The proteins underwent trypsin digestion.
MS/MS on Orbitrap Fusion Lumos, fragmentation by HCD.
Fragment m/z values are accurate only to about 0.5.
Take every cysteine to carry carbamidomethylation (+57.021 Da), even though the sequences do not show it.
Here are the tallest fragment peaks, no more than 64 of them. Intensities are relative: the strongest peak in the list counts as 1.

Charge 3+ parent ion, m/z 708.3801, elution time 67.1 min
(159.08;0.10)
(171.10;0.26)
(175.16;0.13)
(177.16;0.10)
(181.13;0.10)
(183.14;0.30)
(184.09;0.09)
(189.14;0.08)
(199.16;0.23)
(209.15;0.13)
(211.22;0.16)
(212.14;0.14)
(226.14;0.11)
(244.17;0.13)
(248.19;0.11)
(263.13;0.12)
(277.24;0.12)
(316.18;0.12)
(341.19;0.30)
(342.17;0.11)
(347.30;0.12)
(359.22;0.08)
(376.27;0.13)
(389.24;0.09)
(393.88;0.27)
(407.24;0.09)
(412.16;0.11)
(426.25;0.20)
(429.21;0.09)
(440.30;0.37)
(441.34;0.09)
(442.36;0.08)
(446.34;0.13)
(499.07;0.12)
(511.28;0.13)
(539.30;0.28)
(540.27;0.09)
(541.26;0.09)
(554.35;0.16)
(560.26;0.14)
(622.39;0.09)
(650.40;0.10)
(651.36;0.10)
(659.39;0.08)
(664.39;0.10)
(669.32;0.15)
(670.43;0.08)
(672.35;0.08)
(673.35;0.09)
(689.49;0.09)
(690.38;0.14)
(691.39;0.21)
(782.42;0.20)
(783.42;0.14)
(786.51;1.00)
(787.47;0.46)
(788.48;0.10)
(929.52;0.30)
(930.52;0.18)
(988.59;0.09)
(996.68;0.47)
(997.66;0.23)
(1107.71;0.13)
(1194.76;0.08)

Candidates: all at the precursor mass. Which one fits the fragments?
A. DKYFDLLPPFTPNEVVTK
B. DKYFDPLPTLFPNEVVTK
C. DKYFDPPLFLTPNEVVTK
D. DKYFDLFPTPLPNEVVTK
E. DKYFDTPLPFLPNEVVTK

Option D. Ion matches (b and y): 13 for A, 15 for B, 12 for C, 17 for D and 13 for E.

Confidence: 0.99
Annotated peaks: b2-H2O 226.14, b2 244.17, y2 248.19, y3 347.30, b3-H2O 389.24, y7 2+ 393.88, b3 407.24, y4 446.34, y9 2+ 499.07, b4 554.35, b5 669.32, b5 isotope 670.43, y6-NH3 672.35, y6 689.49, b6 782.42, y7 786.51, y7 isotope 787.47, b7 929.52, b7 isotope 930.52, y9 996.68, y9 isotope 997.66, y11 1194.76